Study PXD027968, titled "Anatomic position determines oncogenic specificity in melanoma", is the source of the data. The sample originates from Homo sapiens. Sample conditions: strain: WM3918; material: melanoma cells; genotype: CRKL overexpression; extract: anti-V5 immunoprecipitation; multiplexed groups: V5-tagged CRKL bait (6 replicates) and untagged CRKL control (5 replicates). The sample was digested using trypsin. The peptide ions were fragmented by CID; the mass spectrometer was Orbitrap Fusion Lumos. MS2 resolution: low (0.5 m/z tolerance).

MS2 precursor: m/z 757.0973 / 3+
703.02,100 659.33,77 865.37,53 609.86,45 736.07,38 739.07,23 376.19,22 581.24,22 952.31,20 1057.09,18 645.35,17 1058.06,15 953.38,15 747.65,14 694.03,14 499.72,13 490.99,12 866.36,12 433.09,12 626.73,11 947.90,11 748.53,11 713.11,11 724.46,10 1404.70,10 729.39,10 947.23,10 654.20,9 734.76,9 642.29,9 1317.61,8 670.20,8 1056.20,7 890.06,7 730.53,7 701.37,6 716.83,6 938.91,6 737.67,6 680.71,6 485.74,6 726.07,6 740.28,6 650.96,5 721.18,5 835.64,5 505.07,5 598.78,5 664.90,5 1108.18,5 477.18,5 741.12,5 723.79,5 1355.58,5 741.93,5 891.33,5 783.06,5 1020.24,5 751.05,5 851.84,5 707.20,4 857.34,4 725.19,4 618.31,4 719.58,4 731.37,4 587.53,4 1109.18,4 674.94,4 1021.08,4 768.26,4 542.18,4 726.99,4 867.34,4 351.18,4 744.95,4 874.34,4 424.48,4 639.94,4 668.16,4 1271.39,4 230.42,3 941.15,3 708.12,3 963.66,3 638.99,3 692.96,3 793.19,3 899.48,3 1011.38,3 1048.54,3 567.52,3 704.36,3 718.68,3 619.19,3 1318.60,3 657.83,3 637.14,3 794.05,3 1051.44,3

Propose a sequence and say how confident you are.
  (tmt)-NK(tmt)PTVYGVSPNYDK(tmt), very strong, 99%

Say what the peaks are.
| m/z | ion |
|---|---|
| 703.02 | b9(2+) |
| 659.33 | b8(2+) |
| 865.37 | y5 |
| 609.86 | b7(2+) |
| 736.07 | y11(2+) |
| 376.19 | y1 |
| 581.24 | b6(2+) |
| 952.31 | y6 |
| 953.38 | y6 isotope |
| 694.03 | b9-18(2+) |
| 499.72 | b5(2+) |
| 866.36 | y5 isotope |
| 433.09 | y5(2+) |
| 947.90 | b13(2+) |
| 1404.70 | b9 |
| 654.20 | y3 |
| 1317.61 | b8 |
| 890.06 | b12(2+) |
| 701.37 | b2 |
| 768.26 | y4 |
| 899.48 | b4 |
| 1318.60 | b8 isotope |
| 1051.44 | y7 |